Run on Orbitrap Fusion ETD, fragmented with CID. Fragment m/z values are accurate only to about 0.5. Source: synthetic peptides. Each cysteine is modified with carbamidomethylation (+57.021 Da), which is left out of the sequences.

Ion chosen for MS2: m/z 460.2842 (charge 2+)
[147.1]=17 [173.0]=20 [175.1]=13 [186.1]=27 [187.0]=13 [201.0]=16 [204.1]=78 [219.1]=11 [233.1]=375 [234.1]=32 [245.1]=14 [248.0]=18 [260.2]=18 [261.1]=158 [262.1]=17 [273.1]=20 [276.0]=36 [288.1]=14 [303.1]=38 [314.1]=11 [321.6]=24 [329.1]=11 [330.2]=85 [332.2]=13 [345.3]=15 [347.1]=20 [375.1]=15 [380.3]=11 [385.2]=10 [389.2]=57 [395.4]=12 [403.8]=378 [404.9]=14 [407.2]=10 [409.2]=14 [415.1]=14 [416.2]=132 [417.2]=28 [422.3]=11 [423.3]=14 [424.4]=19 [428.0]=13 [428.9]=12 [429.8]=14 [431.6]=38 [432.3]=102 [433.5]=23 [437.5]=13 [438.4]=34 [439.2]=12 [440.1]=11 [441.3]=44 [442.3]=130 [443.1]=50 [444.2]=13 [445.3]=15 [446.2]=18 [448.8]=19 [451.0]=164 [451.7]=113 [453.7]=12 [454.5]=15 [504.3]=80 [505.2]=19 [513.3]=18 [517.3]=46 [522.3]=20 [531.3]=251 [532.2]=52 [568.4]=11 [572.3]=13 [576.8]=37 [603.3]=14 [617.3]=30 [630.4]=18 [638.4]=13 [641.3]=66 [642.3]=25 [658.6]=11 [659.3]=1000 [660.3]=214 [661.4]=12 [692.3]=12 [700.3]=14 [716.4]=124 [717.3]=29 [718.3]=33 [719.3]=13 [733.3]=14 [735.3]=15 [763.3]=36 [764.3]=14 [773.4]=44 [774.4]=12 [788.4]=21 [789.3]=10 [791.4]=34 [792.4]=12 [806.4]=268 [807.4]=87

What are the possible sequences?
- IFKDLVGK, probability 0.99

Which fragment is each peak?
186.1 (y2-H2O+), 204.1 (y2+), 233.1 (a2+), 261.1 (b2+), 303.1 (y3+), 330.2 (y6++), 389.2 (b3+), 403.8 (y7++), 416.2 (y4+), 417.2 (y4+ M+1), 451.0 (prec-H2O++), 504.3 (b4+), 505.2 (b4+ M+1), 531.3 (y5+), 532.2 (y5+ M+1), 617.3 (b5+), 641.3 (y6-H2O+), 659.3 (y6+), 660.3 (y6+ M+1), 716.4 (b6+), 717.3 (b6+ M+1), 773.4 (b7+), 774.4 (b7+ M+1), 788.4 (y7-H2O+), 789.3 (y7-H2O+ M+1), 806.4 (y7+), 807.4 (y7+ M+1)

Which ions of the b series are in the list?
b2, b3, b4, b5, b6 and b7.

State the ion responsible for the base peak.
At m/z 659.3: y6+, corresponding to the last 6 residues (KDLVGK), charge 1+.